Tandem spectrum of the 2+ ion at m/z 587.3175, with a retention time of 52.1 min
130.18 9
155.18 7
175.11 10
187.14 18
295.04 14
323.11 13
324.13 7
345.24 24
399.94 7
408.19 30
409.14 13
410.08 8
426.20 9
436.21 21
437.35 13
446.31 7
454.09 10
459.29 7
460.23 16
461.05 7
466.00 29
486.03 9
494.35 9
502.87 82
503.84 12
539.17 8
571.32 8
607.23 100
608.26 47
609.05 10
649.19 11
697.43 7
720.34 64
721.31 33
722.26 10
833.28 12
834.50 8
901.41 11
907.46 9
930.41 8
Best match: EGGPLLFDGIR - high
Modified residues: none | Elemental formula: C53H84N14O16 | Precursor error: +1.3 ppm | Matched intensity: 59% | Bond coverage: 8 of 10 | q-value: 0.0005 | Residues the ladder does not order: E1-G2, G9-I10
Identified fragments: {"y1": 175.11, "b2": 187.14, "b4-H2O": 323.11, "y3": 345.24, "a5": 426.20, "b5-H2O": 436.21, "b5": 454.09, "y4": 460.23, "y8++": 466.00, "y9++": 494.35, "a6": 539.17, "y5": 607.23, "y5 isotope": 608.26, "y6": 720.34, "y6 isotope": 721.31, "y7": 833.28, "y8": 930.41}

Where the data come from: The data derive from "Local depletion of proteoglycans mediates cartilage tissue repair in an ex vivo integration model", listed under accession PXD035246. Material from Sus scrofa domesticus was analysed. Porcine articular cartilage explants were injured (cut) or left uninjured and cultured to study how damaged cartilage surfaces integrate. Newly synthesized proteins were labelled by pulsed SILAC (heavy arginine and lysine for 7 days after a light pre-culture) and the integration tissue was analysed by proteomics. Recorded for this sample: material: articular cartilage explant; medium: SILAC DMEM with 10% dialyzed FBS, heavy arginine and lysine. The proteins underwent trypsin digestion. Instrument: Orbitrap Fusion Lumos, HCD. Expect fragment mass errors of up to 0.5 m/z.